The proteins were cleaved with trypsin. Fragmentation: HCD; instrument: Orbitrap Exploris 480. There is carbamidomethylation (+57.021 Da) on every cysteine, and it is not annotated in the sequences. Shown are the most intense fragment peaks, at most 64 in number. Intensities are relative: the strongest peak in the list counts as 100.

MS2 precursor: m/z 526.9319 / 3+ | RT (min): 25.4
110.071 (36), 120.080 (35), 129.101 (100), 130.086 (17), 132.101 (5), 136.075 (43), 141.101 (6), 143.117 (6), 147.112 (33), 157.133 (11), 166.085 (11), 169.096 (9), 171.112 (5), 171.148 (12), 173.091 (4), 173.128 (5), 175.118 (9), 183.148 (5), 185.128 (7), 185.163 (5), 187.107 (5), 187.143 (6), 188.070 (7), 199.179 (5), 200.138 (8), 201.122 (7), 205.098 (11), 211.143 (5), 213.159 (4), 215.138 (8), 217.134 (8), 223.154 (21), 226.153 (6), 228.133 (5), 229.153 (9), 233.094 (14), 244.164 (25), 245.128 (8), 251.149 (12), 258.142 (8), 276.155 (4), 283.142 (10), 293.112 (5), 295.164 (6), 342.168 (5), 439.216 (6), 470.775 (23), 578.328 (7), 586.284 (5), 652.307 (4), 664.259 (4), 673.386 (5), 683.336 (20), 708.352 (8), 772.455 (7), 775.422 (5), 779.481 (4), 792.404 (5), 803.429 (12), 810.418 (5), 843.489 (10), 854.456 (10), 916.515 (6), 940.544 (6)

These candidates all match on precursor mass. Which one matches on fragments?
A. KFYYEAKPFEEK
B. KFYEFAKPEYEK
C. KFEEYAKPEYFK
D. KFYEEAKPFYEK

D fits best.

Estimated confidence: 0.99
Explained peaks:
imm F 120.08
y1-H2O 129.10
y1-NH3 130.09
imm Y 136.08
y1 147.11
y2-H2O 258.14
y2 276.16
y5 2+ 342.17
y3 439.22
y4 586.28
y10 2+ 652.31
y5 683.34
Looks chimeric with: HIDLVMTPK [z=2] - y2 244.16, b2 251.15, b5 578.33, y7 803.43, b7 810.42, y8 916.52